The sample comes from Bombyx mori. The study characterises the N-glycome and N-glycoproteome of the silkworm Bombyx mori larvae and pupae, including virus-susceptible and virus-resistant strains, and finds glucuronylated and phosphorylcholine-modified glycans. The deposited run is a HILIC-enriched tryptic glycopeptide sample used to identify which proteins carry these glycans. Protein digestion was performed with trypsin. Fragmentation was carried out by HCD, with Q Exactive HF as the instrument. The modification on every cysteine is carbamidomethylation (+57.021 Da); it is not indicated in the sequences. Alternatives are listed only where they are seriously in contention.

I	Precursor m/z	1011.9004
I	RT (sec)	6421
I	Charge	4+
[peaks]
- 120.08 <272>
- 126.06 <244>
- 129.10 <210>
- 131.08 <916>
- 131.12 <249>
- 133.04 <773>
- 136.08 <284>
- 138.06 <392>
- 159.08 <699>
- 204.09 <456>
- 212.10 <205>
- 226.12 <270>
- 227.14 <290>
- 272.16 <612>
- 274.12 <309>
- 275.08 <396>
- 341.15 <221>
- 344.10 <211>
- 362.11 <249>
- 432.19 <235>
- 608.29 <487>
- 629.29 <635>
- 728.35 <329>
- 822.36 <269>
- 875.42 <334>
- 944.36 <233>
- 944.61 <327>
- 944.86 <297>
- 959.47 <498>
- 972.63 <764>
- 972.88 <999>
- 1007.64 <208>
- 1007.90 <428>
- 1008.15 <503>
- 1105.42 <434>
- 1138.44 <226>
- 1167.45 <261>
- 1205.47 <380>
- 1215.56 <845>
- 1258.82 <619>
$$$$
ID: SAICNSVFDCADHSDEDGCGASGQCEPNEFVCANHK
Match confidence: 60%
Annotation:
a2	131.08
y10	1215.56
immonium C(cam)	133.04
b2	159.08
y5	629.29
b3	272.16
precursor-NH3 4+ iso2	1008.15
y10 2+	608.29
precursor-NH3 4+ iso1	1007.90
int. GCG	275.08
y7	875.42
y6	728.35
immonium F	120.08
int. CNS	362.11
b4	432.19
int. EPN	341.15
int. CNS-H2O	344.10
y1-H2O	129.10
precursor-NH3 4+	1007.64